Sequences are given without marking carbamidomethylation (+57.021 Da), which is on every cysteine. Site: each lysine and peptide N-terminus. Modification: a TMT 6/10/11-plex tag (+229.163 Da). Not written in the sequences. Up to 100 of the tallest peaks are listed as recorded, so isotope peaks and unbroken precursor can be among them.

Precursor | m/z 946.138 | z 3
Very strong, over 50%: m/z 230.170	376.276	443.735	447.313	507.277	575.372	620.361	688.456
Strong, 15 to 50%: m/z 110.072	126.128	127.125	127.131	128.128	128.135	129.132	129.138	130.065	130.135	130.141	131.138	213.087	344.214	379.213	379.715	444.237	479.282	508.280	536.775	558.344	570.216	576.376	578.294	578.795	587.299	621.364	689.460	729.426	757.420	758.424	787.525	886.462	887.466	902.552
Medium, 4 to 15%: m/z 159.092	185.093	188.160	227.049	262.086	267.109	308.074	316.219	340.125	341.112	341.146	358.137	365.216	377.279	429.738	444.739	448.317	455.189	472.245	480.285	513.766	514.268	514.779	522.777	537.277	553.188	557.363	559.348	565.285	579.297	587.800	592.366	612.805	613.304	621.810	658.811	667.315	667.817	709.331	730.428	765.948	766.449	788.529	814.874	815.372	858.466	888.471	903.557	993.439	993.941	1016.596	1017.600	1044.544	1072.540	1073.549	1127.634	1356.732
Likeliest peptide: NYLHEWTCM[Oxidation]PDQNDVIQAK, 99%
Modifications: oxidation on M9 | Monoisotopic mass: 2835.3726 Da | Intensity explained: 90% | Cleavages seen: 16 of 18 | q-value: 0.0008 | Protein's organism: Mus musculus | Measured neutral mass: 2835.392 Da
Ion assignments: immonium H (110.072), reporter ion (126.128), reporter ion (127.125), reporter ion (127.131), reporter ion (128.128), reporter ion (128.135), reporter ion (129.132), reporter ion (129.138), reporter ion (130.135), reporter ion (130.141), reporter ion (131.138), immonium W (159.092), int. PD-CO (185.093), int. PD (213.087), cleaved tag (230.170), int. TC (262.086), int. HE (267.109), int. CM[Oxidation] (308.074), a1 (316.219), int. PDQ (341.146), b1 (344.214), int. DQN (358.137), y1 (376.276), y1 isotope (377.279), b4(2+) (379.213), b4(2+) isotope (379.715), b5(2+) (443.735), b5(2+) isotope (444.237), b5(2+) 2nd isotope (444.739), y2 (447.313), y2 isotope (448.317), int. PDQN (455.189), a2 (479.282), a2 isotope (480.285), b2 (507.277), b2 isotope (508.280), b6(2+) (536.775), b6(2+) isotope (537.277), y3-H2O (557.363), y3-NH3 (558.344), y3-NH3 isotope (559.348), int. PDQND (570.216), y3 (575.372), y3 isotope (576.376), b7-H2O(2+) (578.294), b7-H2O(2+) isotope (578.795), b7-H2O(2+) 2nd isotope (579.297), b7(2+) (587.299), b7(2+) isotope (587.800), a3 (592.366), b3 (620.361), b3 isotope (621.364), b8(2+) (667.315), b8(2+) isotope (667.817), y4 (688.456), y4 isotope (689.460), a4 (729.426), a4 isotope (730.428), b4 (757.420), b4 isotope (758.424), y5 (787.525), y5 isotope (788.529), a5 (858.466), b5 (886.462), b5 isotope (887.466), b5 2nd isotope (888.471), y6 (902.552), y6 isotope (903.557), y7 (1016.596), y7 isotope (1017.600), a6 (1044.544), b6 (1072.540), b6 isotope (1073.549), y8-NH3 (1127.634), y10 (1356.732)

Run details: Taxon: Mus musculus. Recorded for this sample: strain: C57BL/6 background; material: tibialis anterior muscle; health: mixed: healthy and Duchenne muscular dystrophy models; time: 16 weeks of age; multiplexed genotypes: wild type, mdx, mdx52 (3 mice each); fraction: IEF fraction 50. Digestion of the proteins employed trypsin. Fragment spectra were generated by HCD and measured on Q Exactive.